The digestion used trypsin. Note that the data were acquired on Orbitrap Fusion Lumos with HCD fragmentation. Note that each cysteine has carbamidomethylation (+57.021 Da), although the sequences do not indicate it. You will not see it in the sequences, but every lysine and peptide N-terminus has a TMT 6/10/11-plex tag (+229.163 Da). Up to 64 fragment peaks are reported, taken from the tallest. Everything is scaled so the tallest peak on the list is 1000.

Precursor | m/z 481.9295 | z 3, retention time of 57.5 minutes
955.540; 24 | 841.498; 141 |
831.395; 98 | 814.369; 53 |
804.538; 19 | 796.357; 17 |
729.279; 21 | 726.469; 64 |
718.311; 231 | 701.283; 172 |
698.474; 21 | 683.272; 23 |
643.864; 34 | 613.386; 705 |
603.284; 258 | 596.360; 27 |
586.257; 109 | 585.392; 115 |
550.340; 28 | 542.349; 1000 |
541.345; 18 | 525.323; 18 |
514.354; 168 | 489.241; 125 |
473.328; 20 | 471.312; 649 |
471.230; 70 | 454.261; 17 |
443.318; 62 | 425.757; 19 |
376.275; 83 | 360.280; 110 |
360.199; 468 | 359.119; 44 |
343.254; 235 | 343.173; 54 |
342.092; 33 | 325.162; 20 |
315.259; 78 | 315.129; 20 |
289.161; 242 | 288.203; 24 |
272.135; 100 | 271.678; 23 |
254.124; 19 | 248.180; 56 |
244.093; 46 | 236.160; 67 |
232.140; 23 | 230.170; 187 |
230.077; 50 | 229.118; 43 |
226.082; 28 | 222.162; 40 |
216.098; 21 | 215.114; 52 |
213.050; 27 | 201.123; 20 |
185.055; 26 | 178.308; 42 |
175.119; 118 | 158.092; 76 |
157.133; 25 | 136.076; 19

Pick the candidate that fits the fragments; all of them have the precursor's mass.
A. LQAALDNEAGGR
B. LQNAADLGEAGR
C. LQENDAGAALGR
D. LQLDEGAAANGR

A, LQAALDNEAGGR. The counts of b and y ions that match are 15 for A, 6 for B, 4 for C and 4 for D.

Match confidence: 0.99
Matched peaks:
y1-NH3 158.092
y1 175.119
internal LD-CO 201.123
y2-NH3 215.114
internal NE-CO 216.098
internal NE-H2O 226.082
internal LD 229.118
internal DN 230.077
cleaved tag 230.170
y2 232.140
internal NE 244.093
y3-NH3 272.135
y3 289.161
internal NEA 315.129
a1 315.259
y10+++ 325.162
y4-NH3 343.173
b1 343.254
internal DNE 359.119
y4 360.199
a2 443.318
y5-H2O 471.230
b2 471.312
y5 489.241
a3 514.354
b3-NH3 525.323
b3 542.349
a4 585.392
y6-NH3 586.257
b4-NH3 596.360
y6 603.284
b4 613.386
a5 698.474
y7-NH3 701.283
y7 718.311
b5 726.469
y8-NH3 814.369
y8 831.395
b6 841.498
b7 955.540